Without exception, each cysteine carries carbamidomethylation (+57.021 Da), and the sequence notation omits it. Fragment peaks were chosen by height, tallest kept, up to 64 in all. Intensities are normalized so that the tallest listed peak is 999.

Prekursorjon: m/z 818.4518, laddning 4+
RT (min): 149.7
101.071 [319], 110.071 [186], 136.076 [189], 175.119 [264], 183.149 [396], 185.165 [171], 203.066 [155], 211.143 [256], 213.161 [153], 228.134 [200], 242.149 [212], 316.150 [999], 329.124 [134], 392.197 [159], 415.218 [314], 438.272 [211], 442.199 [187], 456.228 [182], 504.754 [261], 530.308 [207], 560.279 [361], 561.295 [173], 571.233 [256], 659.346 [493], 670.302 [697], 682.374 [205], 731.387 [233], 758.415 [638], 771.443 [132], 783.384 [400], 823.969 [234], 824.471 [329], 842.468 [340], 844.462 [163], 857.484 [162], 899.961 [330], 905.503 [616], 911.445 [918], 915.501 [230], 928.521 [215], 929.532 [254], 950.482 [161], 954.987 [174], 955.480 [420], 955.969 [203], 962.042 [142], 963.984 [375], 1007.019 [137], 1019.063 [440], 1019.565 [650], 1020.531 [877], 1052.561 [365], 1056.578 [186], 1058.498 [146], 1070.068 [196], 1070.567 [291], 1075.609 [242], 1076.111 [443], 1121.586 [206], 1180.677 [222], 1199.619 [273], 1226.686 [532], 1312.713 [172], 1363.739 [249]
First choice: SPQEEVLQPLINLYGLLHGLQAVVVQQER
Posterior probability: 98%
PTMs: none
Calculated monoisotopic mass: 3269.7772 Da
Precursor error: +0.3 ppm
Share of listed intensity explained: 59%
Backbone bonds with an ion: 18 of 28
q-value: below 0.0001
Source protein: Rho guanine nucleotide exchange factor 2 (Arhgef2, Q60875)
Precursor neutral mass: 3269.778 Da
Assigned peaks: 175.119: y1, 560.279: y4, 659.346: y5, 758.415: y6, 857.484: y7, 928.521: y8, 1056.578: y9, 1226.686: y11, 1363.739: y12, 682.374: y12++, 823.969: y15++, 905.503: y16++, 962.042: y17++, 1019.063: y18++, 1075.609: y19++, 1180.677: y21++, 571.233: b5, 670.302: b6, 783.384: b7, 911.445: b8, 1121.586: b10, 183.149: internal-PL-CO, 185.165: internal-VL-CO, 211.143: internal-PL, 213.161: internal-VL, 228.134: internal-IN, 242.149: internal-LQ, 438.272: internal-VLQP, 101.071: imm. Q, 110.071: imm. H, 136.076: imm. Y, 824.471: y15++ isotope, 929.532: y8 isotope, 1019.565: y18++ isotope, 1076.111: y19++ isotope

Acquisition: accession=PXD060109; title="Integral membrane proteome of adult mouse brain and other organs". Material from Mus musculus was analysed. Sample conditions: genotype: wild type; material: forebrain; extract: integral membrane fraction (carbonate-extracted); time: adult. Protease used: trypsin.